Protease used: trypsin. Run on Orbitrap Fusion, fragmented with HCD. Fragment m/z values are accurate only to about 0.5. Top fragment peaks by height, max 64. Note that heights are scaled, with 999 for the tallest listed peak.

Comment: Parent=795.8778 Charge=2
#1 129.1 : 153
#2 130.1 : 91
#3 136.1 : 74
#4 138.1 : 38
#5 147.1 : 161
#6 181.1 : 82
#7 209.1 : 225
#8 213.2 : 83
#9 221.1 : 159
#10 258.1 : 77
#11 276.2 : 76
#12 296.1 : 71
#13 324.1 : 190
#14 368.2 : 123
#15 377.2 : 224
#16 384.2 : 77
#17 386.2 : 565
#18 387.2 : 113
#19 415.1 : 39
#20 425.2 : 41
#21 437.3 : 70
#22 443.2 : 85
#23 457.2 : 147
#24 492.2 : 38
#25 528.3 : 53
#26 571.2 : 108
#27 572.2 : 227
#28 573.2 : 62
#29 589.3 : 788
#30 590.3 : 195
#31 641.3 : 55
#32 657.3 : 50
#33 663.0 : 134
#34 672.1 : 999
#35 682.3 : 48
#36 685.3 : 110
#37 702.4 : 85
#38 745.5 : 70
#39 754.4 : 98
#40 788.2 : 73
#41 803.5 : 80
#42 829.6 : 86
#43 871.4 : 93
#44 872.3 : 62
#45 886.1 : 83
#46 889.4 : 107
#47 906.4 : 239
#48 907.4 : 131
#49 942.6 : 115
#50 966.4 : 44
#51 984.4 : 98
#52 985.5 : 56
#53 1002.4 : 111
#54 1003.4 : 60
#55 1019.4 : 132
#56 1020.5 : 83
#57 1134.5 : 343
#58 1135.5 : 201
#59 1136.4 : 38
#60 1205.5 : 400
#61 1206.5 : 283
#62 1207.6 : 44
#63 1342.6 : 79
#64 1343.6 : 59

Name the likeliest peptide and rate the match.
TFHADICTLPDTEK
Confidence: 99%

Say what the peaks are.
672.1 y12^2; 589.3 y5; 386.2 b3; 1205.5 y11; 1134.5 y10; 1206.5 y11+i; 906.4 y8; 572.2 b5; 377.2 y3; 1135.5 y10+i; 590.3 y5+i; 147.1 y1; 221.1 a2; 129.1 y1-18; 457.2 b4; 663.0 y12-18^2; 1019.4 y9; 907.4 y8+i; 368.2 b3-18; 387.2 b3+i; 1002.4 b9; 685.3 b6; 571.2 y5-18; 889.4 b8; 984.4 b9-18; 871.4 b8-18; 702.4 y6; 1020.5 y9+i; 803.5 y7; 1342.6 y12; 258.1 y2-18; 276.2 y2; 788.2 b7; 745.5 y13^2; 872.3 b8-18+i; 573.2 b5+i; 1003.4 b9+i; 1343.6 y12+i; 985.5 b9-18+i; 657.3 a6; 492.2 y4

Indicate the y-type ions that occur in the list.
y1, y2, y3, y4, y5, y6, y7, y8, y9, y10, y11, y12 and y13.

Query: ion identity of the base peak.
The annotation at m/z 672.1 is y12^2, which stands for the last 12 residues (HADICTLPDTEK), charge 2+.